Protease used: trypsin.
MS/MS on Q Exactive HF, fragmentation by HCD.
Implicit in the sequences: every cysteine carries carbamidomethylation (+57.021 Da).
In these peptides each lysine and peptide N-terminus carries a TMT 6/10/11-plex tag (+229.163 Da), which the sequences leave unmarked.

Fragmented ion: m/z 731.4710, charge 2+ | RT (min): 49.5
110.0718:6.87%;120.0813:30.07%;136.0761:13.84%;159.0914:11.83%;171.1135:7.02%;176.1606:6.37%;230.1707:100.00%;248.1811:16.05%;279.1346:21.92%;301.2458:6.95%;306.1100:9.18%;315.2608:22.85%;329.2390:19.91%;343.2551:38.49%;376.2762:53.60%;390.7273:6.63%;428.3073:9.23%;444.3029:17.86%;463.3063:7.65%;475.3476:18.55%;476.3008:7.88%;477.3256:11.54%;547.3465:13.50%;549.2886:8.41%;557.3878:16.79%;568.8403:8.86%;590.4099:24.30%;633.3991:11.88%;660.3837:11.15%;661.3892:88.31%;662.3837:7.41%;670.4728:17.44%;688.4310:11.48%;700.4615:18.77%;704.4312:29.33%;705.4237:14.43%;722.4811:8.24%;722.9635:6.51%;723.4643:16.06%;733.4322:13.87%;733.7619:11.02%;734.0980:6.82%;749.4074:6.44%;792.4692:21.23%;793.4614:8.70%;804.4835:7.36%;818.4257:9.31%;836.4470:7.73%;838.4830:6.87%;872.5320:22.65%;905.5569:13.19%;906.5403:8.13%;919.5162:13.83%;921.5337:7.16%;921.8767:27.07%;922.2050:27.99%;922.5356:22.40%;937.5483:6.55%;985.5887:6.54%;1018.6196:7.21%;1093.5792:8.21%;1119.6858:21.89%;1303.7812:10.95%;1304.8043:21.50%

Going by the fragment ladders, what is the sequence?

At charge 2+, a precursor m/z of 731.4710 gives a neutral mass of 1460.927 Da.

y series, C-terminal end first, starting from the mass of water plus a proton (19.018):
y1 376.2762: +357.2584 = K(+229.16)
y2 477.3256: +101.0494 = T
y3 590.4099: +113.0843 = L/I
y5 792.4692: +202.0593 = a gap, perhaps A + M, or D + S
y6 905.5569: +113.0877 = L/I
y8 1119.6858: +214.1289 = a gap, perhaps L/I + T
Step from the last y ion to MH+: 342.25 = L/I with the terminal +229.16

b ladder (N-terminus first), start = proton (1.007):
b1 343.2551: +342.2478 = L/I with the terminal +229.16
b2 444.3029: +101.0478 = T
b3 557.3878: +113.0849 = L/I
b4 670.4728: +113.0850 = L/I
b6 872.5320: +202.0592 = a gap, perhaps A + M, or D + S
Step from the final b ion to the whole peptide (MH+ - H2O): 571.39 = an unread stretch

These steps get as far as LTLL[202.0592 Da]LTK, leaving the gaps open. Read L as L or I.

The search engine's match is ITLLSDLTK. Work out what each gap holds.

SD weighs 202.059, for the gap of 202.0592.
Total: 1460.922 Da calculated, 1460.927 Da from the precursor.

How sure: firm
Ion assignments:
m/z 230.1707: cleaved tag
m/z 315.2608: a1
m/z 343.2551: b1
m/z 376.2762: y1
m/z 444.3029: b2
m/z 477.3256: y2
m/z 557.3878: b3
m/z 590.4099: y3
m/z 670.4728: b4
m/z 722.9635: parent-NH3^2
m/z 792.4692: y5
m/z 872.5320: b6
m/z 905.5569: y6
m/z 1119.6858: y8